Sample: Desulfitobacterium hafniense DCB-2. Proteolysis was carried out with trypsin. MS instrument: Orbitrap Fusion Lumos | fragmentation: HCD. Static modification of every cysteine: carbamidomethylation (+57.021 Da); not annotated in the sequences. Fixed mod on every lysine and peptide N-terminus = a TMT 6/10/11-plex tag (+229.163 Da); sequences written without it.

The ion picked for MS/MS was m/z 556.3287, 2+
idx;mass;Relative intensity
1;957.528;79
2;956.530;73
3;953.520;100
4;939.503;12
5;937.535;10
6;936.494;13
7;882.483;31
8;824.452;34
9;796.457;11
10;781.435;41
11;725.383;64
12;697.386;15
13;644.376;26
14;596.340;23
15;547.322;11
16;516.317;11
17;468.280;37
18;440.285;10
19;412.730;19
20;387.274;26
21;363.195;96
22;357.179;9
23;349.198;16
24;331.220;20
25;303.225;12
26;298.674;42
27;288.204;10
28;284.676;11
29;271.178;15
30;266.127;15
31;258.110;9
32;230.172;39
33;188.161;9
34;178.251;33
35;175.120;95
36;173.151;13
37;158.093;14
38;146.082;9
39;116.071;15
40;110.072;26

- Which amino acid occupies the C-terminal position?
  Arginine, symbol R.

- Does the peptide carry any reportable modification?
  No.

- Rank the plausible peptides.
  THQEVLR [99%]

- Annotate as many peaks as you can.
  110.072  imm(H)
158.093  y1-NH3
175.120  y1
230.172  whole tag
258.110  QE internal
266.127  HQ internal
271.178  y2-NH3
288.204  y2
303.225  a1
331.220  b1
357.179  QEV internal
363.195  b4^2+
387.274  y3
412.730  b5^2+
440.285  a2
468.280  b2
516.317  y4
547.322  prec-H2O^2+
596.340  b3
644.376  y5
697.386  a4
725.383  b4
781.435  y6
796.457  a5
824.452  b5
937.535  b6

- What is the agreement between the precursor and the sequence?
  Calculated m/z 556.3247 implies an error of +7.2 ppm.

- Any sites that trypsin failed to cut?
  None.

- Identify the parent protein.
  Uncharacterized protein (Dhaf_1953, B8FR78), residues 33 to 39.